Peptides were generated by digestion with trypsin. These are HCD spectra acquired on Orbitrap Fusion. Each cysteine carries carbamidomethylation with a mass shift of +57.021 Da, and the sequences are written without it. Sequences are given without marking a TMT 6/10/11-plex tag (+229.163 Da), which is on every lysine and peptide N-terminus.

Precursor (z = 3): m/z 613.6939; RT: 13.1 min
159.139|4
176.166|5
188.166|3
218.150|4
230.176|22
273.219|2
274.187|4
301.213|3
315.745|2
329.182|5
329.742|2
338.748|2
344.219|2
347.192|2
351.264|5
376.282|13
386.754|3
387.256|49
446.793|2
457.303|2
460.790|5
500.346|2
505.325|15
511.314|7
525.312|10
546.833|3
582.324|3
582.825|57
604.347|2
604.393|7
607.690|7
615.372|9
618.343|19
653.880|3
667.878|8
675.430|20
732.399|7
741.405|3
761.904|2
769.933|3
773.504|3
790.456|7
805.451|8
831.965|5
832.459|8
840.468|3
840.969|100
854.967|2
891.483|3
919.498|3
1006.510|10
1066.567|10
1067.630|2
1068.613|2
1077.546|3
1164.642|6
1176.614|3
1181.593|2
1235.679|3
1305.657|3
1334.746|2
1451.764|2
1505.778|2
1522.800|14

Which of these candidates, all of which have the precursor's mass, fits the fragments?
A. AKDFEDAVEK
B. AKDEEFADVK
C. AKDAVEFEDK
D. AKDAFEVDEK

A fits best. The number of matched b and y ions is 21 for A, 8 for B, 8 for C and 11 for D.

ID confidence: 99%
Matched peaks: a1+ (273.219), b1+ (301.213), b2++ (329.742), y1+ (376.282), b3++ (387.256), b4++ (460.790), y2+ (505.325), b5++ (525.312), b6++ (582.825), y3+ (604.393), prec-H2O+++ (607.690), b7++ (618.343), b8++ (667.878), y4+ (675.430), b9++ (732.399), y9++ (769.933), b3+ (773.504), y5+ (790.456), y6+ (919.498), y7+ (1066.567), b6+ (1164.642), y8+ (1181.593), b7+ (1235.679), b8+ (1334.746)